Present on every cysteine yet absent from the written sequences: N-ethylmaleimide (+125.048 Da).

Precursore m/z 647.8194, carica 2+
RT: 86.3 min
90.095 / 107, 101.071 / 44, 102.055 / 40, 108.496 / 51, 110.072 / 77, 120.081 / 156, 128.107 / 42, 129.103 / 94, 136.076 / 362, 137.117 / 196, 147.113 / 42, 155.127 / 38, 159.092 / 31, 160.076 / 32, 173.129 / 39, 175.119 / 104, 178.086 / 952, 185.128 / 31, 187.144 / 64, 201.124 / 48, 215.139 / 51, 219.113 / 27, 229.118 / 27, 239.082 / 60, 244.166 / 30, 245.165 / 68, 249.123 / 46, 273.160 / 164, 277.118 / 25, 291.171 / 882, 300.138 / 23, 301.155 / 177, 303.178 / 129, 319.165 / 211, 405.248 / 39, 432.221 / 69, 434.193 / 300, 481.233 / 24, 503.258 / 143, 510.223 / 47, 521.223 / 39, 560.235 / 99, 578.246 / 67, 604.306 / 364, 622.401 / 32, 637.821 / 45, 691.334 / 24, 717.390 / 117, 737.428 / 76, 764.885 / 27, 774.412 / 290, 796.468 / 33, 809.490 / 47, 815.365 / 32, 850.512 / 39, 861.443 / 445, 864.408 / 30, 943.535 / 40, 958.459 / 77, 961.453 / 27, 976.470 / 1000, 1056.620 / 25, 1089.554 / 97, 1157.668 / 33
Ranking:
  [+42.0106]-YLDSGLTAEQR	90%
Monoisotopic mass: 1293.6201 Da
Share of listed intensity explained: 76%
Backbone bonds with an ion: 10 of 10
Interpreted peaks: 175.119 is y1; 303.178 is y2; 432.221 is y3; 503.258 is y4; 604.306 is y5; 717.390 is y6; 774.412 is y7; 861.443 is y8; 976.470 is y9; 1089.554 is y10; 319.165 is b2; 434.193 is b3; 521.223 is b4; 578.246 is b5; 691.334 is b6; 958.459 is y9-H2O; 301.155 is b2-H2O; 560.235 is b5-H2O; 178.086 is a1; 291.171 is a2; 187.144 is int(LT-CO); 201.124 is int(LD-CO); 215.139 is int(LT); 229.118 is int(LD); 101.071 is immonium Q; 102.055 is immonium E; 136.076 is immonium Y

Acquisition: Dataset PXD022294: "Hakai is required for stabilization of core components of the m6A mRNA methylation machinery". The analysed material came from Drosophila melanogaster. Conditions of this sample: strain: S2R+; material: cells; silac mix: Hakai knockdown (heavy) vs lacZ control knockdown (light), forward. The digesting enzyme was trypsin. Spectra from Q Exactive Plus, fragmentation method HCD.